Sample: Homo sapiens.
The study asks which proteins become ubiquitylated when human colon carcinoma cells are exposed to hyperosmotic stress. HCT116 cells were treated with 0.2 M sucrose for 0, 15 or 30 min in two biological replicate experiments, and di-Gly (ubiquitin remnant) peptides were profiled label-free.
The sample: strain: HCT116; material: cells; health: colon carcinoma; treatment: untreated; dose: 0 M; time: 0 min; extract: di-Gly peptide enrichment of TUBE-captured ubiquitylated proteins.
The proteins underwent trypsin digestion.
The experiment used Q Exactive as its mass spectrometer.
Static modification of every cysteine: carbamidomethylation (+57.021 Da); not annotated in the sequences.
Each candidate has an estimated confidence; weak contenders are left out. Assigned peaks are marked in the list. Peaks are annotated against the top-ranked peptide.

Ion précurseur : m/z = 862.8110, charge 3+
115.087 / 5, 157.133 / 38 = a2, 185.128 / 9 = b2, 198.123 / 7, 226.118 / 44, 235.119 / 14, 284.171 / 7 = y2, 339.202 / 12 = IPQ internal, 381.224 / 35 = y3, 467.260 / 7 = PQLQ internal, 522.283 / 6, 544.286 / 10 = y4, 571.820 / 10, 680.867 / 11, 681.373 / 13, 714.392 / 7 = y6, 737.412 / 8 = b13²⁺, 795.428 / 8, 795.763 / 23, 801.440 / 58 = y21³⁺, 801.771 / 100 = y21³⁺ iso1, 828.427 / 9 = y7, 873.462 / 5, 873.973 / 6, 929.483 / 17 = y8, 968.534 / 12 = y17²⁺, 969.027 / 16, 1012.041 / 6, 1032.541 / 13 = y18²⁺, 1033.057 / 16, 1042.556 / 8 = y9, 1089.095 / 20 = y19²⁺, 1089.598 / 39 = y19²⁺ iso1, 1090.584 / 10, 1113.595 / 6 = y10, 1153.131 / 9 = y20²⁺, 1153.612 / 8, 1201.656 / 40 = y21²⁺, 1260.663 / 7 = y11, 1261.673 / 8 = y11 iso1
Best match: AIPQLQGYLRSVFALTNGIYPHK 99%
PTMs: none
Chemical formula: C121H188N32O31
Monoisotopic mass: 2585.4118 Da
Mass error: -0.3 ppm
Explained intensity: 70%
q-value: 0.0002
Observed mass: 2585.411 Da
Order not shown by the fragments: A1-I2, G7-V12, G18-I19, H22-K23